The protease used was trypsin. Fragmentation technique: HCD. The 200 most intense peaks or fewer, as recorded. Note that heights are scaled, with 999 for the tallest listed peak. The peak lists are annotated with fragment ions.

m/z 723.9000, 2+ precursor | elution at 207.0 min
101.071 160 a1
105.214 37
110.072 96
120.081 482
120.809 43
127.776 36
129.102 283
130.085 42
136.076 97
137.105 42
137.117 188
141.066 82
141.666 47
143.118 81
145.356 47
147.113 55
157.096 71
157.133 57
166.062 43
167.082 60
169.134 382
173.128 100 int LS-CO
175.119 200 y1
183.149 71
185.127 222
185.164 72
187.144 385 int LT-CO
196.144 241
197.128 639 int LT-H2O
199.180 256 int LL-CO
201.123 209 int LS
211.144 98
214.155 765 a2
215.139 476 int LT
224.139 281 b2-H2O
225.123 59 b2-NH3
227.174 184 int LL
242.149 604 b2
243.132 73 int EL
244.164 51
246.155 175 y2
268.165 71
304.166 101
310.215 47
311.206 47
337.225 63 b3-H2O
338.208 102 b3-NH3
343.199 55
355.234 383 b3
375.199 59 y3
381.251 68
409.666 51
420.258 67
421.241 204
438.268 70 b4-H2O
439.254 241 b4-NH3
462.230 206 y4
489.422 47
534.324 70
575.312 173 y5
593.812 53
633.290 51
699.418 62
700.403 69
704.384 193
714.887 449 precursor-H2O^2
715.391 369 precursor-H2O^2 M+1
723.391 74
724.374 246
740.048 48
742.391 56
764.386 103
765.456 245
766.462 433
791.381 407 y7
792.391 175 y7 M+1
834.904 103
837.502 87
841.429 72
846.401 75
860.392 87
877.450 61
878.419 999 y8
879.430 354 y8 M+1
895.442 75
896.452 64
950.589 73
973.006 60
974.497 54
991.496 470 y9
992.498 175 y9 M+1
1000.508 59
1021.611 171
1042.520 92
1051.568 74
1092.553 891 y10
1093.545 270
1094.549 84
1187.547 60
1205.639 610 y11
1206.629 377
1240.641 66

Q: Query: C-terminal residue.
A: R, that is, arginine.

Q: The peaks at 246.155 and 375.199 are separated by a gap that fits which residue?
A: A gap of 129.044 fits glutamine (Q) with deamidation, residue mass 129.043.

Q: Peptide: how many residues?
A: The peptide is 13 residues long.

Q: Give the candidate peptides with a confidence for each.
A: QLLTLSSELSQ[+0.9840]AR (0.90)

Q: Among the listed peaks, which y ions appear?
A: y1, y2, y3, y4, y5, y7, y8, y9, y10 and y11.

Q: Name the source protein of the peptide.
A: Ezrin (EZR, P15311), residues 530 to 542.

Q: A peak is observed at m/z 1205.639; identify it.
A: The ion y11 gives the peak at m/z 1205.639; it corresponds to the last 11 residues (LTLSSELSQAR), charge 1+.

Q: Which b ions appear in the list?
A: b2 and b3.